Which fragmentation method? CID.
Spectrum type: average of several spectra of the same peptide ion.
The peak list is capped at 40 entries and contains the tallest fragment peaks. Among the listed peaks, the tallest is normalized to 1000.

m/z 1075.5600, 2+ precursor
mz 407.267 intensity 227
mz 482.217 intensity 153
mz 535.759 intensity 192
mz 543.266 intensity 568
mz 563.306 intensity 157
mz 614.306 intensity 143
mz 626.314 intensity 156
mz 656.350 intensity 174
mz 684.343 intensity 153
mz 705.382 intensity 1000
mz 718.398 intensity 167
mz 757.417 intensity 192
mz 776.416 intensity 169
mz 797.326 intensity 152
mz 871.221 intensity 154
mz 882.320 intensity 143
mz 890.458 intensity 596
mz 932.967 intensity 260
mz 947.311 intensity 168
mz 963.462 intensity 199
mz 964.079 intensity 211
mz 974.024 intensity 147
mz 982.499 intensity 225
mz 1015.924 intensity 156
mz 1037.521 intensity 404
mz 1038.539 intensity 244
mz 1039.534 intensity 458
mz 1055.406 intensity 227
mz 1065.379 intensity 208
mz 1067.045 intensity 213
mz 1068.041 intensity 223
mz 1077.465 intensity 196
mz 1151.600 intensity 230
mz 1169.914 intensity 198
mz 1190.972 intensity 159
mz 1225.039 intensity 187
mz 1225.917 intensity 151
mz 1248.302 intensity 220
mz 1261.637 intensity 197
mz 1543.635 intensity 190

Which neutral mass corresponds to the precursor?
M = (m/z − 1.00728) × 2 = 2149.105 Da.

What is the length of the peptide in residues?
Its length is 19 residues.

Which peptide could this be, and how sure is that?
{"SVVQEIENTIFNAPNSLFK": "very high, 99%"}

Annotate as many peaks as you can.
705.382 [y6], 890.458 [y8], 543.266 [b5], 1037.521 [y9], 932.967 [y16++], 1038.539 [y9 M+1], 407.267 [y3], 982.499 [y17++], 1067.045 [parent-NH3++], 656.350 [b6], 776.416 [y7]

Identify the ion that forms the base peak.
m/z 705.382 is identified as y6, representing the last 6 residues (PNSLFK), charge 1+.

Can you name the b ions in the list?
b5 and b6.